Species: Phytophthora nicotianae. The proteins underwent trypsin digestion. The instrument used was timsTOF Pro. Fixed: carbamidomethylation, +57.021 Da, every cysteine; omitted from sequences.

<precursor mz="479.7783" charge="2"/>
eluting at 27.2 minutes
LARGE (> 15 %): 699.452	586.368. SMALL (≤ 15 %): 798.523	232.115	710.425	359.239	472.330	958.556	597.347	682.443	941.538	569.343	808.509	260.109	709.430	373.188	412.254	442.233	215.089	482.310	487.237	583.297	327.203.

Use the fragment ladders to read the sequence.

In neutral form, the 2+ precursor at m/z 479.7783 has a mass of 957.542 Da.

We read the y series from the C-terminus, starting from water plus a proton (19.018):
y 359.239: +340.221 = an unassigned stretch
y 472.330: +113.091 = L/I
y 586.368: +114.038 = N
y 699.452: +113.084 = L/I
y 798.523: +99.071 = V
Whole peptide (MH+) minus the last y ion: 160.03 = C(+57.02)

b series, read from the N-terminus, beginning at a proton (1.007):
b2 260.109: +259.102 = maybe C(+57.02) + V, or M + Q; order not shown
b3 373.188: +113.079 = L/I
b4 487.237: +114.049 = N

Partial sequence: CVLNL<gap 340.221>. I and L are not distinguished.

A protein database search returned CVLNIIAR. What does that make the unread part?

340.221 Da is IAR, whose residues add up to 340.222.
Whole peptide: calculated 957.543 Da, measured 957.542.

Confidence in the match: 0.99
Peak labels: {"232.115": "a2", "260.109": "b2", "327.203": "int(VLN)", "359.239": "y3", "373.188": "b3", "412.254": "int(NIIA)", "472.330": "y4", "487.237": "b4", "569.343": "y5-NH3", "583.297": "b5-NH3", "586.368": "y5", "699.452": "y6", "798.523": "y7", "958.556": "prec"}